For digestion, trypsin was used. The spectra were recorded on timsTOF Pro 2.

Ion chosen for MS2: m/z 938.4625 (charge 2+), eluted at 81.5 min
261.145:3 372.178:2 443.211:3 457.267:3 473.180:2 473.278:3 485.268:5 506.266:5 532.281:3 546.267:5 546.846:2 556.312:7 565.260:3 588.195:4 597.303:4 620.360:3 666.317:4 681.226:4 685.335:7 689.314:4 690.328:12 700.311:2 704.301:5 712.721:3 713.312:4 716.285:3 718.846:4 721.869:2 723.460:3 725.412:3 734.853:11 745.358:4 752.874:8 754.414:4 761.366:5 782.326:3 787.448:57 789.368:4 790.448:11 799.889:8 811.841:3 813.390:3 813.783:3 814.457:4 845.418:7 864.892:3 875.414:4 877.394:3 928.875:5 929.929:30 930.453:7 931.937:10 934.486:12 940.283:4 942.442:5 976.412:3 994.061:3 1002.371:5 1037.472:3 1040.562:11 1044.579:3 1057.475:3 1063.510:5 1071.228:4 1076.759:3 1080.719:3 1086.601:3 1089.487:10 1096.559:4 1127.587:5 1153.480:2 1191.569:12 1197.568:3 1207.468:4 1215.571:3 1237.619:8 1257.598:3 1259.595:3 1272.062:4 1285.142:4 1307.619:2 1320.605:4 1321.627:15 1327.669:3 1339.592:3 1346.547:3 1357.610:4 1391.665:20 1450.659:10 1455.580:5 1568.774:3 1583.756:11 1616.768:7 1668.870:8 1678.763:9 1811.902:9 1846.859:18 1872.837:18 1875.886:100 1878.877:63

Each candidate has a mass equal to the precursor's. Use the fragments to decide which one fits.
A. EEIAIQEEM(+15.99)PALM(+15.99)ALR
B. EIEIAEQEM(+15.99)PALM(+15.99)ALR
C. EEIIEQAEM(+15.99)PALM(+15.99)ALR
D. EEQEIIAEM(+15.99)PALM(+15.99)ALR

The answer is B, EIEIAEQEM(+15.99)PALM(+15.99)ALR. b and y ions matched in the spectrum: 11 for A, 14 for B, 11 for C and 7 for D.

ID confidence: confident
Ion assignments: {"y4": 506.266, "y7": 787.448, "y8": 934.486, "y9": 1063.510, "y10": 1191.569, "y11": 1320.605, "y12": 1391.665, "y13^2+": 752.874, "b3": 372.178, "b4": 485.268, "b6": 685.335, "b7": 813.390, "b8": 942.442, "b9": 1089.487, "y10-64": 1127.587, "y12-64": 1327.669, "y14-17": 1616.768, "a4": 457.267, "EIAE internal": 443.211}